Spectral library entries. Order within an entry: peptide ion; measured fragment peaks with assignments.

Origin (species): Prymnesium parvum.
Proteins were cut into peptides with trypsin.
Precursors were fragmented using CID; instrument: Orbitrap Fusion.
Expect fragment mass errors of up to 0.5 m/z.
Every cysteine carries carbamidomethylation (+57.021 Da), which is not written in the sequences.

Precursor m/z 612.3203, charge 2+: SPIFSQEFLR
174.99 [2]
185.03 [3] (b(2))
187.18 [9]
201.23 [2]
213.11 [6]
215.12 [6]
216.19 [2]
233.13 [6]
261.11 [5]
280.17 [6] (b(3)-H2O)
284.22 [8]
288.25 [8] (y(2))
298.17 [25] (b(3))
355.04 [2]
355.37 [2]
356.19 [2]
357.08 [2]
358.42 [2]
399.32 [2]
417.27 [12] (a(4) or y(3)-H2O)
427.24 [5] (b(4)-H2O)
435.31 [13] (y(3))
441.18 [2]
445.23 [29] (b(4))
455.23 [4]
455.80 [3]
462.76 [3]
480.29 [2]
511.28 [5]
512.31 [6]
512.83 [3]
514.32 [4] (b(5)-H2O)
520.29 [22] (y(8)++)
525.37 [3]
525.81 [3]
531.76 [2]
532.28 [10] (b(5))
540.58 [2]
541.12 [3]
551.30 [4]
564.34 [11] (y(4))
568.78 [15] (y(9)++)
569.35 [5]
577.01 [2]
594.18 [5]
599.85 [3]
600.31 [4]
602.79 [2]
603.28 [24] (p-H2O++)
603.79 [6]
606.07 [5]
633.17 [3]
642.41 [2] (b(6)-H2O)
660.59 [2]
667.37 [2]
677.39 [2]
689.35 [2]
690.37 [2]
692.42 [19] (y(5))
695.58 [2]
697.29 [2]
731.83 [2]
732.45 [3]
739.98 [2]
740.36 [10]
740.95 [3]
761.36 [2]
762.42 [2]
766.75 [2]
767.27 [3]
775.91 [11]
776.47 [3]
778.93 [2]
779.51 [83] (y(6))
782.29 [2]
782.88 [2]
787.88 [4]
789.35 [8] (b(7))
796.39 [5]
796.99 [3]
802.43 [3]
809.40 [2]
809.93 [14]
810.54 [45]
811.46 [9]
812.16 [4]
835.27 [3]
838.55 [2]
844.44 [4]
908.52 [2]
909.45 [3] (y(7)-NH3)
910.45 [4]
923.32 [2]
924.53 [4]
925.52 [2]
926.50 [100] (y(7))
936.57 [5] (b(8))
977.22 [2]
1039.55 [24] (y(8))
1049.53 [9] (b(9))
Confidence: high, 99%

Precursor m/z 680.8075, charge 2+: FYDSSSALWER
251.08 [10]
276.17 [12]
283.19 [45] (a(2))
304.18 [45] (y(2))
311.15 [28] (b(2))
350.23 [11]
419.24 [64]
420.19 [18]
423.20 [11]
426.18 [32] (b(3))
441.26 [12]
444.22 [10]
461.10 [19]
462.16 [9]
479.14 [10]
490.19 [88] (y(3))
491.17 [8] (y(3) iso1)
494.26 [33]
495.24 [13]
512.26 [22]
513.20 [18] (b(4))
530.28 [15]
532.27 [32]
533.05 [9]
541.29 [15]
550.21 [11]
556.30 [14]
559.74 [11]
583.27 [15]
602.32 [14]
603.33 [87] (y(4))
604.33 [27] (y(4) iso1)
616.52 [8]
625.36 [27]
640.37 [12]
643.28 [16]
649.38 [40]
650.11 [8]
659.44 [17]
660.34 [19]
662.29 [23]
662.83 [25]
668.63 [13]
671.34 [89] (p-H2O++)
671.81 [62]
672.28 [17]
674.36 [22] (y(5))
674.79 [11]
704.35 [22]
710.20 [10]
710.65 [12]
711.41 [45]
712.34 [12]
717.43 [55]
718.36 [19]
719.41 [9]
739.31 [10]
740.25 [12] (b(7)-H2O)
757.45 [23]
761.38 [49] (y(6))
804.22 [12]
804.57 [8]
805.29 [9]
810.46 [37]
811.35 [17]
814.46 [9]
817.56 [20]
830.44 [47]
831.54 [23]
832.45 [9]
843.37 [9]
844.39 [9]
848.42 [27] (y(7))
852.56 [15]
853.54 [9]
870.42 [9]
871.42 [24] (b(8))
881.40 [22]
882.34 [13]
889.46 [9]
897.85 [8]
899.50 [17]
901.50 [18]
916.28 [9]
916.61 [14]
917.52 [11]
923.40 [13]
924.57 [13]
935.48 [24] (y(8))
941.50 [18]
942.47 [8]
947.51 [11]
988.48 [27]
1050.50 [100] (y(9))
1056.53 [9]
1057.64 [15]
1081.49 [9]
1084.49 [8]
1117.57 [21]
1185.55 [9]
Confidence: high, 99%

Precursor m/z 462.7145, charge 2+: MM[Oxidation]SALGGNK
147.11 [8] (y(1))
171.18 [5]
175.14 [6]
185.12 [3]
187.18 [15]
188.16 [2]
198.09 [19]
199.10 [3]
203.07 [17]
215.12 [12]
217.18 [2]
231.27 [3]
232.15 [5]
244.00 [3]
245.11 [3]
259.12 [3]
260.17 [10]
261.06 [3]
262.05 [7]
272.08 [2]
276.25 [8]
277.19 [3]
279.09 [29] (b(2))
283.26 [2]
290.02 [3]
300.18 [4] (y(3)-H2O)
316.14 [5]
318.14 [8] (y(3))
324.15 [4]
331.15 [5]
355.24 [3]
366.07 [7] (b(3))
375.18 [29] (y(4))
375.62 [2]
376.10 [5]
377.23 [3]
385.22 [4]
391.15 [4]
395.13 [3]
397.18 [4]
398.27 [6]
402.13 [3]
408.21 [3]
418.07 [3]
419.27 [4]
421.81 [6]
430.26 [3]
430.74 [35]
431.23 [2]
431.59 [2]
435.94 [3]
437.18 [7] (b(4))
438.73 [3]
441.15 [4]
442.26 [3]
444.23 [11]
444.82 [9]
445.22 [10]
447.76 [6]
453.62 [100] (p-H2O++)
456.45 [3]
482.27 [4]
488.29 [11] (y(5))
490.33 [2]
494.18 [2]
505.25 [2]
522.23 [2]
532.21 [2] (b(5)-H2O)
539.34 [3]
550.24 [9] (b(5))
551.34 [3] (b(5) iso1)
559.34 [15] (y(6))
596.40 [3]
600.90 [3]
607.44 [11]
628.01 [2]
628.35 [3] (y(7)-H2O)
636.33 [3]
646.39 [79] (y(7))
647.33 [14] (y(7) iso1)
648.33 [25]
649.37 [3]
662.37 [5]
664.46 [5]
709.51 [20]
710.46 [9]
736.51 [2]
739.37 [7]
750.57 [3]
753.37 [6]
754.25 [3]
776.51 [3]
777.45 [17]
778.44 [10]
779.42 [3]
793.36 [9] (y(8))
795.43 [10]
795.79 [3]
796.21 [2]
796.51 [2]
Confidence: fairly high, 95%